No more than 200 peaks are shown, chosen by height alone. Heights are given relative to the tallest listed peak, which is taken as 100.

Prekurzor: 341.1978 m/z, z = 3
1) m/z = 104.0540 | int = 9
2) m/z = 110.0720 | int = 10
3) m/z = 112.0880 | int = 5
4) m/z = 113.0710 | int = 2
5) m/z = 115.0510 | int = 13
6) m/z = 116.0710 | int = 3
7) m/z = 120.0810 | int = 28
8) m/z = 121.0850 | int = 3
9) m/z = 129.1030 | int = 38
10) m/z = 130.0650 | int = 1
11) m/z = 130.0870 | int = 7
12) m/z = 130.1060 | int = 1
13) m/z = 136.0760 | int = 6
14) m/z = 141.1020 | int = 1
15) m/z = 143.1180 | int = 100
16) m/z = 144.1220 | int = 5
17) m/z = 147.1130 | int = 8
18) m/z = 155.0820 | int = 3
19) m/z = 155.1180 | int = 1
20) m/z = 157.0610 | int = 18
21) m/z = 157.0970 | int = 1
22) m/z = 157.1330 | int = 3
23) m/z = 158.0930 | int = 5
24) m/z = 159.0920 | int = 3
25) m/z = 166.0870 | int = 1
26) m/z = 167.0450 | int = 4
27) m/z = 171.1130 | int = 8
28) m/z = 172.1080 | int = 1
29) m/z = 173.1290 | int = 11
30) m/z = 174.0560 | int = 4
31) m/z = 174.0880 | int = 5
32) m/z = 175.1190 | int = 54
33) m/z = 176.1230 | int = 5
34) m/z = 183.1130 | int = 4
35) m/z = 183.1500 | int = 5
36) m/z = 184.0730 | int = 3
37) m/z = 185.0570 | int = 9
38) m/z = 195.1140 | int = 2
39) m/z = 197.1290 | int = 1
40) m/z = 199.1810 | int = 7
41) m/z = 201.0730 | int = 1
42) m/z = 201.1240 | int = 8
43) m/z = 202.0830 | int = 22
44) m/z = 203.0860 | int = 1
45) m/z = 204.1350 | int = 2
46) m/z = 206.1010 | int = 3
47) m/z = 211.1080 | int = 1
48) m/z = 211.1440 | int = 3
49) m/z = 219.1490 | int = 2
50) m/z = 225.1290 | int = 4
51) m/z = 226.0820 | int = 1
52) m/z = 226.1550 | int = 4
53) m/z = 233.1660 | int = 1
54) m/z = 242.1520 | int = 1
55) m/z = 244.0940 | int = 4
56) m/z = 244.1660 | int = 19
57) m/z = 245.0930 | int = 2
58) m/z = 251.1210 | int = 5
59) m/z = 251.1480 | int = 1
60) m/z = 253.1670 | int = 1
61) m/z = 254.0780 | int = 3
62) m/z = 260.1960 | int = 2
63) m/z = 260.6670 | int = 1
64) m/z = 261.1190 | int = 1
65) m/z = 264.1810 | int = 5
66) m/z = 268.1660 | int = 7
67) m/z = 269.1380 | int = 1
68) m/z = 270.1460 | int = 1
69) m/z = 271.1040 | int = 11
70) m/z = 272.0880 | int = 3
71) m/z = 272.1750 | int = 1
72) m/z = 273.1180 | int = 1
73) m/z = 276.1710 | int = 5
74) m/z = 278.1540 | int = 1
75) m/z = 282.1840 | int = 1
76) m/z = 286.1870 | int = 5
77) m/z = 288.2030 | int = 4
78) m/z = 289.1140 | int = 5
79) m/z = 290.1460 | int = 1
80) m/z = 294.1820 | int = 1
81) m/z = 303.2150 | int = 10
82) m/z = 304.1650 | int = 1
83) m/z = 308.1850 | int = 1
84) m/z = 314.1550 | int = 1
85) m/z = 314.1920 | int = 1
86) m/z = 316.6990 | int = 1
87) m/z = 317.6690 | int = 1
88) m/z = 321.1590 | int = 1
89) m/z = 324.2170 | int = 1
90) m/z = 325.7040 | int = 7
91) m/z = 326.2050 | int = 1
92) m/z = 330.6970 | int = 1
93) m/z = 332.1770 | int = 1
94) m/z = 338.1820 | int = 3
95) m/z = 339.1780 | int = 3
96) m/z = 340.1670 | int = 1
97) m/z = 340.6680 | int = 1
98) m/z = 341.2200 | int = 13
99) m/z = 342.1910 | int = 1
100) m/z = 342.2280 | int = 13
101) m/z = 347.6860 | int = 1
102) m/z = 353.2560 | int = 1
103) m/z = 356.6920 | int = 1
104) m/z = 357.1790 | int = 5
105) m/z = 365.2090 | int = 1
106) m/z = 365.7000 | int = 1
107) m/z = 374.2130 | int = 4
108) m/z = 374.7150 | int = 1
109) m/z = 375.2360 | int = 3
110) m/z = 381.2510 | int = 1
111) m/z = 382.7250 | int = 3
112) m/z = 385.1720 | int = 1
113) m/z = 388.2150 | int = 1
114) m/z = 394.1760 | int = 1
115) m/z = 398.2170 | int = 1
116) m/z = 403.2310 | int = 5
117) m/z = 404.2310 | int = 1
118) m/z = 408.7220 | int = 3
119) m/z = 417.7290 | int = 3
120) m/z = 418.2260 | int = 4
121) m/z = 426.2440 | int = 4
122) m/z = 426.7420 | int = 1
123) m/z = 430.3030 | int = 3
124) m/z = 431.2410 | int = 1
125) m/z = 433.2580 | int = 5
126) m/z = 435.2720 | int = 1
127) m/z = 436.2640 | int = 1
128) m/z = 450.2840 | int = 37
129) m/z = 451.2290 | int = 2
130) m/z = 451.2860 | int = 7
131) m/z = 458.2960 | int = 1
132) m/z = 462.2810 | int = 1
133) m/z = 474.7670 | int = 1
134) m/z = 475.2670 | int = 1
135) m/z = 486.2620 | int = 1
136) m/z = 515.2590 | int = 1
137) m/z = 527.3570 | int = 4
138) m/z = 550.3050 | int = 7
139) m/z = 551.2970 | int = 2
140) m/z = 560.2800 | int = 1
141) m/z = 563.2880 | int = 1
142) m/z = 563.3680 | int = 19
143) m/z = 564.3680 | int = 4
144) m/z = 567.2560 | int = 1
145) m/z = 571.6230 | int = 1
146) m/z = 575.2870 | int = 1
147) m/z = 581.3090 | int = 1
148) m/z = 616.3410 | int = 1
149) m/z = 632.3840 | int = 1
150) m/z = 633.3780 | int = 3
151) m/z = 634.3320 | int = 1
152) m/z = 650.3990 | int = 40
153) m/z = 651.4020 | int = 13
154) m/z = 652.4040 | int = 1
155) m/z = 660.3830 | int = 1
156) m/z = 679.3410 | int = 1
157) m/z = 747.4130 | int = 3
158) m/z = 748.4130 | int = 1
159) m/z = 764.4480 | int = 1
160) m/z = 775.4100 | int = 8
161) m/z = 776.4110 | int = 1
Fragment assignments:
- y1 +R, 175.1190
- y2 +K, 303.2150
- y3 +F, 450.2840
- y4 +L, 563.3680
- y4²⁺, 282.1840
- y5 +S, 650.3990
- y5²⁺, 325.7040
- y6 +N, 764.4480
- y6²⁺, 382.7250
- y7²⁺ +S, 426.2440
- b2 +GI, 171.1130
- y1-NH3, 158.0930
- y2-NH3, 286.1870
- y3-NH3, 433.2580
- y5-H2O, 632.3840
- y5-NH3, 633.3780
- y5-H2O²⁺, 316.6990
- y6-NH3, 747.4130
- y6-NH3²⁺, 374.2130
- y7-NH3²⁺, 417.7290
- a2, 143.1180
- internal IS-CO, 173.1290
- internal SN-CO, 174.0880
- internal IS-H2O, 183.1130
- internal SN-H2O, 184.0730
- internal IS, 201.1240
- internal SN, 202.0830
- internal SNS-H2O, 271.1040
- internal FK, 276.1710
- internal SNS, 289.1140
- imm R-NH3, 112.0880
- imm F, 120.0810
- imm F iso1, 121.0850
- a2 iso1, 144.1220
- y1 iso1, 176.1230
- internal SN iso1, 203.0860
- y5²⁺ iso1, 326.2050
- y6-NH3²⁺ iso1, 374.7150
- y7²⁺ iso1, 426.7420
- y3 iso1, 451.2860
- y4 iso1, 564.3680
- y5 iso1, 651.4020
- y5 iso2, 652.4040
- y6-NH3 iso1, 748.4130
Matches:
1. GISNSLFKR (99%)
PTMs: none | Formula: C45H76N14O13 | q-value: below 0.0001 | Protein: threonine--tRNA ligase (NCU02380, V5IKE8) | Position in protein: 104-112 | Observed mass: 1020.572 Da | Order not fixed by the main ion series: G1-I2

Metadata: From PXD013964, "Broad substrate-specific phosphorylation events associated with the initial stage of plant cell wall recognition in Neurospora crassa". Sample species: Neurospora crassa. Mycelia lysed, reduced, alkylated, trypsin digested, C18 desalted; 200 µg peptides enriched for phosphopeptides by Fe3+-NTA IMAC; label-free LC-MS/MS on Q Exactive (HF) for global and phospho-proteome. Conditions of this sample: strain: FGSC 2489; genotype: wild type; medium: Vogel's salts, pre-grown on 2% sucrose; treatment: D-xylose; dose: 2 mM; time: 2 minute. Enzymatic digestion was performed using trypsin.